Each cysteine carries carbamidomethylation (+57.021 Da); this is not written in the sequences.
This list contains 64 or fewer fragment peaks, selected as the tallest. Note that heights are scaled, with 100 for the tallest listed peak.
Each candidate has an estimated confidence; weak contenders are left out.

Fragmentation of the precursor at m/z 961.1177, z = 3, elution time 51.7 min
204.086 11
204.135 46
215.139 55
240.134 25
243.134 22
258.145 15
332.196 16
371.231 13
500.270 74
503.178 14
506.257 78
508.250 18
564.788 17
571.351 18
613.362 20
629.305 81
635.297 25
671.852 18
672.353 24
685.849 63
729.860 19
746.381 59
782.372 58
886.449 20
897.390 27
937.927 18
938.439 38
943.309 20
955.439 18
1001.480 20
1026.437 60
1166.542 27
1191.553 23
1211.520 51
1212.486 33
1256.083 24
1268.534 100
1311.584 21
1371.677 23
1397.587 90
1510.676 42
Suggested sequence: LEKEIETYHNLLEGGQEDFESSGAGK with an M+1 precursor [75%]; LEKEIETYHN[+0.9840]LLEGGQEDFESSGAGK [10%]
Either deamidation, or the instrument picked a heavier isotope.
Protein's organism: Homo sapiens | Neutral mass: 2880.331 Da (M+1 peak)
Ions assigned (first sequence):
204.14  y2
215.14  a2
243.13  b2
258.15  y3-NH3
332.20  y4
371.23  b3
500.27  b4
506.26  y6
613.36  b5
629.31  b10++
635.30  y7
685.85  b11++
782.37  y8
897.39  y9
937.93  y18++
1026.44  y10
1211.52  y12
1268.53  y13
1397.59  y14
1510.68  y15

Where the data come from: Species: Homo sapiens. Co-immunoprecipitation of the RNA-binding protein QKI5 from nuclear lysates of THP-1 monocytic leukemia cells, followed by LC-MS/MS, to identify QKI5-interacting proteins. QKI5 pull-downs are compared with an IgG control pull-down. Conditions of this sample: strain: THP-1; material: nuclear lysate; treatment: IgG control immunoprecipitation. The peptides come from proteins digested with trypsin. The instrument was Q Exactive, and the fragmentation method was HCD.